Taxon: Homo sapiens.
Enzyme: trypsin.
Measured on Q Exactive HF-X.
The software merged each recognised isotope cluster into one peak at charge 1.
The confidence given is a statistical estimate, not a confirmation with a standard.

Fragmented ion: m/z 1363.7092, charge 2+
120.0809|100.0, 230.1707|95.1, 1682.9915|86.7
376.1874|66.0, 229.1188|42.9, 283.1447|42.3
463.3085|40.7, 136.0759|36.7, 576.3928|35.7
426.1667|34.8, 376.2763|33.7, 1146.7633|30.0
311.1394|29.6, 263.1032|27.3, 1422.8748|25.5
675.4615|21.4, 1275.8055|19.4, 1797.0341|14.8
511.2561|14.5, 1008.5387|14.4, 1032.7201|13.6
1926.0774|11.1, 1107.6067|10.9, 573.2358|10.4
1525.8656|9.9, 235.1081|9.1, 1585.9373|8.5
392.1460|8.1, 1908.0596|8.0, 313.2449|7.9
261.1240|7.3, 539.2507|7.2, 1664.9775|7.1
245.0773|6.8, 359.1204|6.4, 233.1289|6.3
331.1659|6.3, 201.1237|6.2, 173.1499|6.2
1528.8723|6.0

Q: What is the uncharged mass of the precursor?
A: 2725.404 Da [(m/z − 1.00728) × 2].

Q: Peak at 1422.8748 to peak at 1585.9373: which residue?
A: Difference 163.0625, in line with tyrosine (Y) (residue mass 163.0633).

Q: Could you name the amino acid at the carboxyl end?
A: Lysine (K).

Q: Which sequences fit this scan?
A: IDFYFDENPYFENK[+229.1629]VLSK[+229.1629] (confidence 99%)

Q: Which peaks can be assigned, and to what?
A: 120.0809 [imm(F)], 136.0759 [imm(Y)], 201.1237 [a2+], 229.1188 [b2+], 230.1707 [intact tag], 233.1289 [internal-PY-CO], 235.1081 [internal-DF-CO], 245.0773 [internal-DE], 261.1240 [internal-PY], 263.1032 [internal-DF], 283.1447 [internal-FY-CO], 311.1394 [internal-FY], 359.1204 [internal-DEN], 376.1874 [b3+], 376.2763 [y1+], 392.1460 [internal-FDE], 426.1667 [internal-DFY], 463.3085 [y2+], 511.2561 [a4+], 539.2507 [b4+], 573.2358 [internal-DFYF], 576.3928 [y3+], 675.4615 [y4+], 1008.5387 [internal-PYFENK[+229.1629]], 1032.7201 [y5+], 1146.7633 [y6+], 1275.8055 [y7+], 1422.8748 [y8+], 1585.9373 [y9+], 1664.9775 [y10-H2O+], 1682.9915 [y10+], 1797.0341 [y11+], 1908.0596 [y12-H2O+], 1926.0774 [y12+]